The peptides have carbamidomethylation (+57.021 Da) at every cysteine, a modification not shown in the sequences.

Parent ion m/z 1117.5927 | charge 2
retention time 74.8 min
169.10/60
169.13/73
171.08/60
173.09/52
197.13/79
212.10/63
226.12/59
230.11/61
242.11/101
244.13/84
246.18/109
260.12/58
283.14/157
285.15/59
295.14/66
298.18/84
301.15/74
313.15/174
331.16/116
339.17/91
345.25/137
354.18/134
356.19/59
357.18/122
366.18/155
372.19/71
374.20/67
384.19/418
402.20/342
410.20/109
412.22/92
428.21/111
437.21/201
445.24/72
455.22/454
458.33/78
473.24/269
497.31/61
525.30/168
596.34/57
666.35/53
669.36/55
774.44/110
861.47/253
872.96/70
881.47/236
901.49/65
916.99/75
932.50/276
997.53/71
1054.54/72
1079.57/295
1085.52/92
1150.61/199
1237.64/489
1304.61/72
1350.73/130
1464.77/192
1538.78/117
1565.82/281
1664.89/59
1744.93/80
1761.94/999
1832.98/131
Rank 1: AATSAAPVTNLSAFASSNDIVVK [0.99]
Modified residues: none; Calculated monoisotopic mass: 2233.1590 Da; Precursor error: +5.3 ppm; Matched intensity: 78%; Cleavages seen: 17 of 22; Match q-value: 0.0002; From protein: Eukaryotic translation initiation factor 3 subunit F (EIF3f, D8LDJ7); Location: 28-50; Observed mass: 2233.171 Da; Residues whose order the peaks leave open: A1-T3, S17-D19, V22-K23
Ion assignments: int. AP 169.10, int. PV-28 169.13, int. AT 173.09, int. PV 197.13, int. SAA-18 212.10, b3-18 226.12, int. SAA 230.11, int. ATS-18 242.11, b3 244.13, y2 246.18, int. ATS 260.12, int. PVT 298.18, b4-18 313.15, b4 331.16, y3 345.25, a5 374.20, b5-18 384.19, b5 402.20, int. PVTN 412.22, a6 445.24, b6-18 455.22, y4 458.33, b6 473.24, int. PVTNL 525.30, b8 669.36, y7 774.44, y8 861.47, y17-17^2 872.96, y17^2 881.47, y18^2 916.99, y9 932.50, b11 997.53, y10 1079.57, y11 1150.61, y12 1237.64, y13 1350.73, y14 1464.77, y15 1565.82, y16 1664.89, y17-17 1744.93, y17 1761.94, y18 1832.98

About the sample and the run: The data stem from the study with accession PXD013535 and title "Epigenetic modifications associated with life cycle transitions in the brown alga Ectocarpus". The origin of the sample is Ectocarpus siliculosus. Sample details: strain: Ec32; material: histones from isolated nuclei; extract: acid-extracted histones, SDS-PAGE gel band, protease digest. Proteins were subjected to digestion with trypsin. Precursors were fragmented using HCD; instrument: Q Exactive HF-X.